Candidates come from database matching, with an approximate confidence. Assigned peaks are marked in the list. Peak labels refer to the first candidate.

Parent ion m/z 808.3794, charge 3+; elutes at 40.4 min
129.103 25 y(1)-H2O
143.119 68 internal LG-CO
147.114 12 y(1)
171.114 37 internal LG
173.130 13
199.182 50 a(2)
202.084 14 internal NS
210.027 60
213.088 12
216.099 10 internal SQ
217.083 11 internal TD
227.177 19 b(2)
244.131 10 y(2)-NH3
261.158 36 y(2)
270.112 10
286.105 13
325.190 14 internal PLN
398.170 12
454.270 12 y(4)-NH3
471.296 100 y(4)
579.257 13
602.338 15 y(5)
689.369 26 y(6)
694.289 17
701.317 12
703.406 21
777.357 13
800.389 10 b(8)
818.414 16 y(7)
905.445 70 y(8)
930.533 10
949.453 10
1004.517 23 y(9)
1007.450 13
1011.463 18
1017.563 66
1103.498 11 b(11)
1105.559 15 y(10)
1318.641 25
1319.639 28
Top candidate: LLGEDSANSTDSQTVSESMPLNK, probability 0.99
Mods: none
Elemental formula: C98H163N27O42S
Calculated mass: 2422.1170 Da
Error: -0.2 ppm
Matched intensity: 62%
Protein: BRCA2-interacting transcriptional repressor EMSY (LOC113493186, A0A7E5VEX5)
Residues: 1010-1032

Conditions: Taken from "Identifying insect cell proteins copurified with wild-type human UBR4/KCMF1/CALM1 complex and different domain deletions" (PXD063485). The sample material stems from Trichoplusia ni. Conditions of this sample: strain: High Five cells; material: purified recombinant human UBR4/KCMF1/CALM1 complex with copurified insect proteins; extract: HisTrap affinity and size-exclusion purification. For digestion, trypsin was used. Run on Orbitrap Exploris 480, fragmented with HCD.